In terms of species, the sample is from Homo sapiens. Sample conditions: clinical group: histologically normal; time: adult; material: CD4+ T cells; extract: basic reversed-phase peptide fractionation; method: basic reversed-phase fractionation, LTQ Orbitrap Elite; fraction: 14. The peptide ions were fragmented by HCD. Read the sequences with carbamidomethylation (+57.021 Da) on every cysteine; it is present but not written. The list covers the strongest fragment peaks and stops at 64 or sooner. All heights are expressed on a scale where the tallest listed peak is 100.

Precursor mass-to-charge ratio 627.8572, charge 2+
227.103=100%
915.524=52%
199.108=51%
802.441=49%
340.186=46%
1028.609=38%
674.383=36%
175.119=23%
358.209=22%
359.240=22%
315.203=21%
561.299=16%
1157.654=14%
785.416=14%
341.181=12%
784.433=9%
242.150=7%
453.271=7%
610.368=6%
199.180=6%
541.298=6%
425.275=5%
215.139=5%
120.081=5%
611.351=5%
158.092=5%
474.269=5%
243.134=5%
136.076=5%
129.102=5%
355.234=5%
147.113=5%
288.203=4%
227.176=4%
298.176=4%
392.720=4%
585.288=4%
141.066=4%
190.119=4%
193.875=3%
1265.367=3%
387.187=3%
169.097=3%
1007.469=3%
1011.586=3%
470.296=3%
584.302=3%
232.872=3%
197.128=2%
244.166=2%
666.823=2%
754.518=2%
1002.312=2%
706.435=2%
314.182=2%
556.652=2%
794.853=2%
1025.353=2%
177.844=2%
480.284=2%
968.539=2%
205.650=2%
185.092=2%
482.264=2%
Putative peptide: PEILQLSDALR (confidence 99%)
Monoisotopic mass: 1253.6980 Da; Source protein: Cysteine--tRNA ligase, cytoplasmic (CARS1, P49589); Location: 608-618
Annotation: 158.092 = y_1-NH3, 175.119 = y_1, 199.108 = a_2, 199.180 = int. IL-CO, 215.139 = int. EI-CO, 227.103 = b_2, 227.176 = int. IL, 242.150 = int. LQ, 243.134 = int. EI, 288.203 = y_2, 340.186 = b_3, 355.234 = int. ILQ, 359.240 = y_3, 387.187 = int. LSDA, 392.720 = y_7-H2O^2, 425.275 = a_4, 453.271 = b_4, 474.269 = y_4, 561.299 = y_5, 674.383 = y_6, 784.433 = y_7-H2O, 785.416 = y_7-NH3, 802.441 = y_7, 915.524 = y_8, 1011.586 = y_9-NH3, 1028.609 = y_9, 1157.654 = y_10